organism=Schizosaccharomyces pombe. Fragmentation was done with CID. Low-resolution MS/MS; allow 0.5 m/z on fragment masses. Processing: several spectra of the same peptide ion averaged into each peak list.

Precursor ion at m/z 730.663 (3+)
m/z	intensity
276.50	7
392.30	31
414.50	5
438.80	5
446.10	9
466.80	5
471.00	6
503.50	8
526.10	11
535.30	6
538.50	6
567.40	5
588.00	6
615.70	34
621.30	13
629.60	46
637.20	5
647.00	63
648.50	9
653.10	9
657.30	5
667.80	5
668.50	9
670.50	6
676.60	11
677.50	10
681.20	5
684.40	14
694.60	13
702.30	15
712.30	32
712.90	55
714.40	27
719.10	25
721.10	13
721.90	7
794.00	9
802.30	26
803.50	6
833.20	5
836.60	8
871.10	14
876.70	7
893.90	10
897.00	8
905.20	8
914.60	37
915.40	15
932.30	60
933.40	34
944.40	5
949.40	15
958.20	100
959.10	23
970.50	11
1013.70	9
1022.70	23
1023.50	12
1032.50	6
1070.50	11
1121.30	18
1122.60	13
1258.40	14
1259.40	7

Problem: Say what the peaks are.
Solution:
* 466.80 = y8^2+
* 526.10 = y9-H2O^2+
* 629.60 = b10^2+
* 702.30 = b6
* 802.30 = y13^2+
* 836.60 = b14^2+
* 871.10 = y14^2+
* 914.60 = y15^2+
* 932.30 = y8
* 933.40 = y8 M+1
* 949.40 = b16-NH3^2+ or b16-H2O^2+
* 958.20 = b8 or b16^2+
* 1022.70 = b17^2+
* 1121.30 = b9
* 1258.40 = b10
* 1259.40 = b10 M+1

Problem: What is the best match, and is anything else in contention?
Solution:
- YAQSHDQQYHPTESLEEK (confidence 99%)